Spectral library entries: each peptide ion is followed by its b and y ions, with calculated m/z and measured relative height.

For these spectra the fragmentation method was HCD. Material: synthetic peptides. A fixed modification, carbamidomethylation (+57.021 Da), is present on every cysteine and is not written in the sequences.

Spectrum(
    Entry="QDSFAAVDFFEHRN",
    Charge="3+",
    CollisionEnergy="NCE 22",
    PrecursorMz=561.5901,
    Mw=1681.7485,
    Mz=[133.061,244.093,289.162,331.125,351.670,425.204,426.221,482.717,555.263,567.770,603.289,620.267,676.823,702.332,720.339,777.852,834.363,849.400,964.427],
    h=[2,10,1,2,4,10,4,18,8,87,100,2,20,7,37,13,4,2,4],
    assignment=["y1","b2","y2","b3","y5++","y6++","y3","y7++","y4","y9++","y10++","b6","y11++","y5","y12++","y13++","b8","y6","y7"]
)

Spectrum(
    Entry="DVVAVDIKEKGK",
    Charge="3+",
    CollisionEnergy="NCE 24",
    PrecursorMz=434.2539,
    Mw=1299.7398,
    Mz=[215.103,314.171,351.729,385.208,409.243,458.777,494.295,543.830,589.367,702.451,817.478,916.546],
    h=[18,2,4,2,2,8,32,100,1,1,2,1],
    assignment=["b2","b3","y6++","b4","y7++","y8++","y9++","y10++","y5","y6","y7","y8"]
)

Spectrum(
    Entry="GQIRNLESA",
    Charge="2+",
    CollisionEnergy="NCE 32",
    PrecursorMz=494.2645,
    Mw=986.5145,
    Mz=[177.087,186.087,341.703,455.272,569.315,682.399,689.358,802.442,811.442,898.474],
    h=[65,21,4,8,20,33,21,18,100,7],
    assignment=["y2","b2","b6++","b4","b5","b6","y6","y7","b7","b8"]
)

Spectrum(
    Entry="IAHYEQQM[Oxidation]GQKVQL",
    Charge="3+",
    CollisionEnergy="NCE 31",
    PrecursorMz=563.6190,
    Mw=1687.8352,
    Mz=[132.102,185.128,243.129,260.160,322.187,359.229,371.680,435.709,474.253,485.251,487.324,509.227,537.737,601.767,614.293,615.382,665.814,672.404,715.348,742.352,752.864,779.378,819.439,870.410,1017.446,1074.467,1202.526],
    h=[99,17,100,33,80,8,61,61,6,36,35,36,11,19,79,12,27,95,88,92,27,34,45,73,14,11,30],
    assignment=["y1","b2","b4++","y2","b3","y3","b6++","b7++","y8++","b4","y4","b8++","b9++","b10++","b5","y5","b11++","y6","b12++","b6","y12++","b13++","y7","b7","b8","b9","b10"]
)

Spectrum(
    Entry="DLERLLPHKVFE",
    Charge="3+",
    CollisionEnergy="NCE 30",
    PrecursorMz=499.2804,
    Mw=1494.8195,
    Mz=[148.060,229.118,257.635,295.129,314.177,330.179,370.719,378.706,419.245,435.248,487.775,514.262,522.292,551.822,569.840,601.356,627.346,634.362,659.351,674.890,740.430,756.404,974.542],
    h=[66,11,11,18,18,5,8,82,5,3,11,45,24,37,5,50,100,24,29,39,84,82,8],
    assignment=["y1","b2","b4++","y2","b5++","y5++","b6++","y6++","b7++","y7++","b8++","b4","y4","b9++","y9++","b10++","b5","y10++","y5","b11++","b6","y6","b8"]
)

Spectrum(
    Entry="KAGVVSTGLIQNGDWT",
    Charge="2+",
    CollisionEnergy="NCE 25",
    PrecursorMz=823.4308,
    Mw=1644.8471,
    Mz=[120.066,200.139,257.161,306.145,356.229,407.245,421.172,455.298,463.787,478.193,527.816,542.330,584.838,592.236,613.349,643.377,670.862,700.399,720.295,763.902,813.483,833.379,926.567,946.463,1003.484,1054.625,1104.532,1168.668,1191.564,1225.690,1290.632,1340.717,1446.722],
    h=[3,5,3,90,28,2,4,68,2,5,5,22,7,22,8,20,54,12,49,66,58,16,100,1,5,54,5,20,12,10,5,98,2],
    assignment=["y1","b2","b3","y2","b4","b9++","y3","b5","b10++","y4","b11++","b6","b12++","y5","b13++","b7","b14++","b8","y6","b15++","b9","y7","b10","y8","y9","b11","y10","b12","y11","b13","y12","b14","y14"]
)

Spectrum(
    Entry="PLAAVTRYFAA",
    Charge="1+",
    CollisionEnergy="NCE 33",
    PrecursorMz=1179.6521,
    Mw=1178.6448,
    Mz=[282.181,353.218,452.287,553.334,627.325,709.436,728.373,898.478,1019.567,1090.604],
    h=[39,89,67,18,21,100,23,18,19,43],
    assignment=["b3","b4","b5","b6","y5","b7","y6","y8","b9","b10"]
)

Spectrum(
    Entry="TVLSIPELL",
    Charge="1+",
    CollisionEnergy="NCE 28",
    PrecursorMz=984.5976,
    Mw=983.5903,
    Mz=[201.123,245.186,314.207,374.229,401.239,471.281,514.324,584.365,740.419,853.503],
    h=[14,6,10,2,16,100,3,5,1,1],
    assignment=["b2","y2","b3","y3","b4","y4","b5","y5","b7","b8"]
)

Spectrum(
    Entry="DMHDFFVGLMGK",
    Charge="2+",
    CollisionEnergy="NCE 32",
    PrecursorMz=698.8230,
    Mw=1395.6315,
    Mz=[147.113,204.134,335.175,384.134,448.259,499.161,505.280,575.789,604.349,641.310,751.417,793.297,892.366,898.486,949.387,1013.512,1062.471,1150.571,1193.512],
    h=[30,78,60,41,9,39,37,100,18,13,24,27,13,32,34,56,21,13,6],
    assignment=["y1","y2","y3","b3","y4","b4","y5","y10++","y6","y11++","y7","b6","b7","y8","b8","y9","b9","y10","b10"]
)

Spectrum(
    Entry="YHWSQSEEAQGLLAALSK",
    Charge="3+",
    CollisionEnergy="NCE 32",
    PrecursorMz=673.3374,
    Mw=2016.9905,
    Mz=[147.113,234.145,301.130,347.229,395.169,418.266,459.691,487.209,489.303,524.212,559.731,574.241,602.387,652.271,702.299,715.471,772.493,789.331,900.551,918.374,971.588,1047.417,1118.454,1303.534],
    h=[14,32,41,19,3,32,8,30,49,16,5,8,59,8,22,19,100,16,24,27,16,35,16,8],
    assignment=["y1","y2","b2","y3","b6++","y4","b7++","b3","y5","b8++","b9++","b4","y6","b11++","b5","y7","y8","b6","y9","b7","y10","b8","b9","b11"]
)

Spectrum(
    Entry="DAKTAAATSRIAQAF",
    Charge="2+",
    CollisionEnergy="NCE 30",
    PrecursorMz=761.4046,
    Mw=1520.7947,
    Mz=[166.086,315.166,416.214,487.251,558.288,579.317,629.325,643.347,668.373,678.865,703.891,730.373,792.436,893.484,964.521,973.506,1035.558,1086.590,1106.595,1157.627,1207.643],
    h=[29,25,42,40,18,6,20,31,35,35,15,7,19,46,67,11,76,7,79,18,100],
    assignment=["y1","b3","b4","b5","b6","b12++","b7","b13++","y13++","b14++","y14++","b8","y7","y8","y9","b10","y10","b11","y11","b12","y12"]
)

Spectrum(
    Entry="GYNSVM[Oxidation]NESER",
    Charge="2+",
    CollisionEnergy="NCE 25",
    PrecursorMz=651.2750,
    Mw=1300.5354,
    Mz=[175.119,221.092,304.162,335.135,391.194,422.167,440.695,484.211,520.236,521.235,541.233,622.764,634.279,668.271,781.315,782.314,880.383,911.356,967.415,1081.458],
    h=[8,28,5,17,20,14,8,7,10,8,60,5,42,3,100,20,46,3,56,28],
    assignment=["y1","b2","y2","b3","y3","b4","y7++","y8++","y4","b5","y9++","y10++","y5","b6","y6","b7","y7","b8","y8","y9"]
)

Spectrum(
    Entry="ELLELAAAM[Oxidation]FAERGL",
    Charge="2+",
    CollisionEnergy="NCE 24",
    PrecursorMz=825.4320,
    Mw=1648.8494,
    Mz=[243.134,345.224,356.218,474.267,485.261,545.304,583.305,598.345,647.827,669.382,692.373,704.369,731.374,740.419,759.885,811.456,839.408,910.445,958.491,981.482,1052.519,1105.560,1165.603,1176.597,1294.646,1407.730],
    h=[64,32,35,31,48,24,6,30,9,44,27,10,36,26,12,18,39,75,9,97,100,12,41,9,31,7],
    assignment=["b2","y3","b3","y4","b4","y5","y11++","b5","y12++","b6","y6","y13++","b13++","b7","b14++","b8","y7","y8","b9","y9","y10","b10","y11","b11","y12","y13"]
)

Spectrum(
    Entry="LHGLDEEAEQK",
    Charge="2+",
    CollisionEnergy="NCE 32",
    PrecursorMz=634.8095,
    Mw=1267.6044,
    Mz=[147.113,251.150,275.171,308.172,404.214,421.256,475.251,536.283,578.267,604.294,665.325,733.336,794.368,848.363,865.405,961.447,994.448,1018.469,1122.506,1155.528],
    h=[11,93,17,18,6,4,12,4,90,6,3,10,7,15,9,10,12,100,3,2],
    assignment=["y1","b2","y2","b3","y3","b4","y4","b5","y10++","y5","b6","y6","b7","y7","b8","y8","b9","y9","b10","y10"]
)